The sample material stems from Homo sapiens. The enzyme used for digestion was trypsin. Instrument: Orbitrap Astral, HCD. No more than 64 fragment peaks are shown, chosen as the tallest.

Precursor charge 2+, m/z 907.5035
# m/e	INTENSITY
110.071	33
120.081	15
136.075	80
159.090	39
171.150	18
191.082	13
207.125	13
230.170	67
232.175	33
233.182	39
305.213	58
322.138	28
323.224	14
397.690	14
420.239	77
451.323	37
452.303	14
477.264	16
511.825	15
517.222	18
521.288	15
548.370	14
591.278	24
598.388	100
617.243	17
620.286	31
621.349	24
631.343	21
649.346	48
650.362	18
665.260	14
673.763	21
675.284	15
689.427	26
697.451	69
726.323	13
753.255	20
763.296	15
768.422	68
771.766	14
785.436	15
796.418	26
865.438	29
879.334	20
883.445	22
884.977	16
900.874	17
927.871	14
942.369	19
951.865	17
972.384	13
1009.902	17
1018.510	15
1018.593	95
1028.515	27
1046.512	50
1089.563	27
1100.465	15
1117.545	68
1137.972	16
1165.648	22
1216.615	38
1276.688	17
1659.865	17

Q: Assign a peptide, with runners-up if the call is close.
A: (tmtpro)-DTQFSYAVFK(tmtpro) (99%)

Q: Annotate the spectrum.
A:
* 451.32 = y1 +K(tmtpro)
* 598.39 = y2 +F
* 697.45 = y3 +V
* 1018.59 = y6 +SYA
* 1165.65 = y7 +F
* 420.24 = b1 +(tmtpro)-D
* 521.29 = b2 +T
* 649.35 = b3 +Q
* 796.42 = b4 +F
* 883.45 = b5 +S
* 1046.51 = b6 +Y
* 1117.55 = b7 +A
* 1216.62 = b8 +V
* 1276.69 = y8-NH3
* 631.34 = b3-H2O
* 865.44 = b5-H2O
* 1028.52 = b6-H2O
* 621.35 = a3
* 768.42 = a4
* 1018.51 = a6
* 322.14 = int. SYA
* 120.08 = Imm-F
* 136.08 = Imm-Y
* 305.21 = tag ion

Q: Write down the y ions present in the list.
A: y1, y2, y3, y6 and y7.

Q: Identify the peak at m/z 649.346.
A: The peak at m/z 649.346 comes from b3, that is, the first 3 residues (DTQ), charge 1+.

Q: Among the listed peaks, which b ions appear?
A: b1, b2, b3, b4, b5, b6, b7 and b8.

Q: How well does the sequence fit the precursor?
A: The calculated m/z equals 907.5026; accordingly, the error equals +0.9 ppm.